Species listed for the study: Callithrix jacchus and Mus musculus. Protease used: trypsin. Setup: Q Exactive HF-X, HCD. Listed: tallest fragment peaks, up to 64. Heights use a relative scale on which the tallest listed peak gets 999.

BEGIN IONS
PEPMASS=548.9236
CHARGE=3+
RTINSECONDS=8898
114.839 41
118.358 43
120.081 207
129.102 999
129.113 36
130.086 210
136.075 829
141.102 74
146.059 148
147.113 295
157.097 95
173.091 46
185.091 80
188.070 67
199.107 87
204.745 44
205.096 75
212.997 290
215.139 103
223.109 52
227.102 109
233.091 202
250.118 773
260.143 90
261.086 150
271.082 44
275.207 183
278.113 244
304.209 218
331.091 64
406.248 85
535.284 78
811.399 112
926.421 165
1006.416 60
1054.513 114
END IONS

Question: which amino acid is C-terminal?
K, that is, lysine.

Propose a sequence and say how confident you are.
NYSPEKDFEEMKK (firm, 99%)

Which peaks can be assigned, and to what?
120.081 = imm(F), 129.102 = y1-H2O, 130.086 = y1-NH3, 136.075 = imm(Y), 147.113 = y1, 157.097 = int SP-CO, 185.091 = int SP, 199.107 = int PE-CO, 227.102 = int PE, 250.118 = a2, 260.143 = int MK, 261.086 = b2-NH3, 275.207 = y2, 278.113 = b2, 406.248 = y3, 535.284 = y4, 811.399 = y6, 926.421 = y7, 1054.513 = y8

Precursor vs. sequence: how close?
With a calculated m/z of 548.9240, the error comes to -0.7 ppm.